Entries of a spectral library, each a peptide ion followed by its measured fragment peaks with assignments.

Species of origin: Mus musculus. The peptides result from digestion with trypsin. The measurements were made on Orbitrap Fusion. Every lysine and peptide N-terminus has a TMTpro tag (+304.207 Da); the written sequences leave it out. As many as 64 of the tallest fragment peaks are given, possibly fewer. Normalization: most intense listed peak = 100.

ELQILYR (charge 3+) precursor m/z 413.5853
-----
[110.093,6]
[111.696,6]
[115.050,6]
[116.071,8]
[121.065,7]
[136.076,36] = imm(Y)
[136.381,9]
[139.573,8]
[148.200,8]
[150.723,8]
[152.039,8]
[158.093,11] = y1-NH3
[161.092,22]
[165.941,8]
[175.119,41] = y1
[181.536,61]
[185.165,10]
[229.930,11]
[235.657,9]
[249.161,13]
[279.135,10]
[283.233,12]
[300.873,10]
[305.215,28] = intact tag
[321.157,28] = y2-NH3
[322.803,13]
[338.183,25] = y2
[351.972,11]
[406.264,26] = a1
[426.127,11]
[434.258,100] = b1
[450.438,9]
[451.268,46] = y3
[514.744,10]
[543.660,11]
[547.342,23] = b2
[564.352,27] = y4
[577.546,11]
[675.388,19]
[730.544,11]
[735.237,10]
[1140.537,12]
-----
Confidence: 0.99

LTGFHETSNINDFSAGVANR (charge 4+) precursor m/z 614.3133
-----
[110.071,35] = imm(H)
[120.081,67] = imm(F)
[149.142,10]
[149.150,12]
[149.159,16]
[149.164,16]
[149.168,21]
[149.173,26]
[149.177,21]
[149.187,78]
[149.191,21]
[149.195,33]
[149.200,20]
[149.204,21]
[149.209,15]
[149.226,11]
[149.235,10]
[149.244,8]
[149.248,8]
[158.093,10] = y1-NH3
[159.076,8] = internal TG
[175.119,26] = y1
[181.545,11]
[190.785,8]
[205.924,9]
[212.339,8]
[228.135,9] = internal NI
[235.108,19] = internal FS
[272.136,20] = y2-NH3
[277.155,8]
[299.391,8]
[326.147,12]
[332.126,10]
[343.174,17] = y3-NH3
[360.200,27] = y3
[418.300,15] = b1
[430.752,52] = b5^2
[459.268,11] = y4
[495.275,51] = b6^2
[499.263,13] = y5-NH3
[516.291,100] = y5
[536.792,18] = b7-H2O^2
[545.798,47] = b7^2
[548.371,9] = a3
[571.304,31]
[574.317,30]
[576.367,13] = b3
[580.312,15] = b8-H2O^2
[587.328,46] = y6
[589.315,11] = b8^2
[637.331,38] = b9-H2O^2
[646.335,47] = b9^2
[674.360,85] = y7
[695.443,13] = a4
[723.439,53] = b4
[757.312,11]
[817.415,27] = b12^2
[821.429,16] = y8
[860.500,16] = b5
[930.272,11]
[936.455,18] = y9
[1018.930,10]
[1178.479,11]
[1903.069,9]
-----
Confidence: 0.99

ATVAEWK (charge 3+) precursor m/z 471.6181
-----
[144.081,6]
[147.425,2]
[155.082,3]
[157.061,4]
[159.092,100] = imm(W)
[161.091,3]
[170.061,15]
[173.093,5] = internal AE-CO
[173.286,2]
[176.535,2]
[179.670,2]
[181.536,3]
[185.307,2]
[187.087,5]
[201.088,5] = internal AE
[230.171,14]
[232.178,6]
[238.662,5]
[248.493,2]
[255.209,3]
[257.925,3]
[270.125,14]
[280.109,4]
[305.215,15] = intact tag
[310.691,25] = y2-NH3^2
[348.258,9] = a1
[375.250,3]
[376.253,41] = b1
[388.290,6]
[433.274,9]
[449.305,9] = a2
[450.319,5]
[451.321,93] = y1
[459.290,28] = b2-H2O
[460.381,3]
[477.301,85] = b2
[503.092,3]
[506.328,4]
[532.343,4]
[548.374,17] = a3
[558.359,18] = b3-H2O
[561.381,3]
[576.369,58] = b3
[604.257,3]
[637.401,28] = y2
[647.406,34] = b4
[748.452,3] = a5
[776.448,15] = b5
[976.879,3]
[1006.885,3]
[1012.314,3]
-----
Confidence: 0.98

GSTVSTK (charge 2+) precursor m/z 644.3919
-----
[136.293,4]
[141.906,3]
[147.517,4]
[159.092,32]
[171.077,11]
[178.167,10]
[180.196,4]
[181.545,9]
[189.088,7]
[203.132,4]
[209.238,5]
[226.798,4]
[230.171,22]
[232.178,37]
[233.680,4]
[244.674,5]
[260.140,12]
[272.125,10]
[288.135,6]
[305.216,20] = intact tag
[308.730,5]
[311.568,5]
[339.147,5]
[362.237,17] = b1
[388.290,8]
[423.491,6]
[439.939,6]
[449.269,20] = b2
[451.322,41] = y1
[532.306,8] = b3-H2O
[538.354,28]
[550.318,37] = b3
[552.370,24] = y2
[621.393,15] = y3-H2O
[631.378,8] = b4-H2O
[639.402,51] = y3
[649.386,34] = b4
[724.418,17]
[725.421,21]
[735.963,6]
[736.418,29] = b5
[738.472,9] = y4
[795.493,6]
[811.450,21]
[819.456,8] = b6-H2O
[837.467,10] = b6
[855.479,7]
[901.492,5]
[926.549,7] = y6
[983.574,10]
[1047.269,5]
[1056.610,7]
[1084.623,5]
[1094.623,7]
[1110.631,10]
[1112.637,10]
[1126.642,9]
[1127.643,24]
[1128.644,100]
[1130.652,41]
[1133.661,23]
-----
Confidence: 0.99

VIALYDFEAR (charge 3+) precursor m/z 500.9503
-----
[114.312,12]
[115.829,12]
[120.081,14] = imm(F)
[122.834,12]
[123.895,14]
[136.076,100] = imm(Y)
[170.936,16]
[175.120,20] = y1
[181.536,42]
[181.680,14]
[185.863,14]
[189.379,16]
[197.193,16]
[207.025,16]
[208.213,18]
[211.485,17]
[212.087,18]
[245.439,17]
[246.157,43] = y2
[277.120,17] = internal FE
[305.216,21] = intact tag
[309.040,20]
[350.808,20]
[376.290,37] = a1
[404.284,84] = b1
[517.368,66] = b2
[522.269,40] = y4
[531.416,18]
[588.406,88] = b3
[597.655,17]
[637.296,48] = y5
[641.214,17]
[800.359,44] = y6
[816.294,19]
[1000.259,20]
[1324.463,20]
-----
Confidence: 0.99

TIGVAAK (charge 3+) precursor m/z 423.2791
-----
[111.150,2]
[115.087,9] = internal AA-CO
[140.735,2]
[143.082,4] = internal AA
[143.118,4]
[149.084,3]
[149.135,3]
[149.145,2]
[149.154,4]
[149.159,6]
[149.163,4]
[149.168,7]
[149.173,6]
[149.177,13]
[149.188,17]
[149.193,6]
[149.197,9]
[149.202,6]
[149.207,5]
[149.212,5]
[149.221,3]
[149.225,2]
[149.230,3]
[149.235,2]
[149.244,3]
[157.098,3] = internal GV
[160.141,2]
[161.092,5]
[164.398,2]
[181.545,6]
[187.535,2]
[208.841,2]
[230.171,11]
[233.181,5]
[246.579,2]
[257.590,2]
[305.215,19] = intact tag
[343.039,3]
[348.257,4]
[362.237,5]
[376.252,10]
[378.268,6] = a1
[388.227,4]
[388.253,7]
[388.289,3]
[406.264,34] = b1
[413.513,3]
[451.321,57] = y1
[460.959,3]
[491.353,5] = a2
[519.348,24] = b2
[522.359,23] = y2
[575.365,4]
[576.370,100] = b3
[592.283,3]
[593.396,12] = y3
[647.442,8] = a4
[675.438,17] = b4
[733.854,3]
[796.534,3]
-----
Confidence: 0.98